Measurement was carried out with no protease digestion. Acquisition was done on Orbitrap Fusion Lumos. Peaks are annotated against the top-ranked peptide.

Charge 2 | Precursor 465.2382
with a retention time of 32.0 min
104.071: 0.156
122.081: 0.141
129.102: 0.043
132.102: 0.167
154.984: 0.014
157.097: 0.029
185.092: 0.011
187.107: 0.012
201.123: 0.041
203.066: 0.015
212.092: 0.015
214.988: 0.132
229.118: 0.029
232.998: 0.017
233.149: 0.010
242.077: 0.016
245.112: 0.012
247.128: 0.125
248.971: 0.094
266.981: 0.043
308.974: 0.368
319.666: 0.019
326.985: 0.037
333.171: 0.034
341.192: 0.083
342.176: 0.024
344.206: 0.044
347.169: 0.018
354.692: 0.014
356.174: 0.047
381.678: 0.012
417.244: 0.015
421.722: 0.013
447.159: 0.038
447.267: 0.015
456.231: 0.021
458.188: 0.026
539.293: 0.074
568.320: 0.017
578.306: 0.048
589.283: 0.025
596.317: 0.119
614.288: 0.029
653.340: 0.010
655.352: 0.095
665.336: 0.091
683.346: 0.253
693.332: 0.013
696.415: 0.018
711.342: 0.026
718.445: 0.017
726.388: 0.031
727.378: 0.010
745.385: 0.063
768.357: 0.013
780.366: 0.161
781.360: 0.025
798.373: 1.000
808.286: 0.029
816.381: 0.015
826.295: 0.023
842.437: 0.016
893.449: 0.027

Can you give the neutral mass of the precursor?
From (m/z − 1.00728) × 2 we get 928.462 Da.

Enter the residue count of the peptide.
It has 9 residues.

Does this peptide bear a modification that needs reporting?
None.

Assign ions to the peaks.
  132.102 y1
  157.097 a2
  185.092 b2
  203.066 internal SD
  229.118 y2-H2O
  247.128 y2
  333.171 b7-H2O++
  341.192 b3
  342.176 b7++
  421.722 y8++
  456.231 parent-H2O++
  458.188 internal PTGSD
  539.293 b5
  568.320 a6
  578.306 b6-H2O
  589.283 y6
  596.317 b6
  655.352 a7
  665.336 b7-H2O
  683.346 b7
  727.378 y7-H2O
  745.385 y7
  780.366 b8-H2O
  798.373 b8
  842.437 y8

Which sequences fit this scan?
1) SPRPTGSDL	0.99

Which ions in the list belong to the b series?
b2, b3, b5, b6, b7 and b8.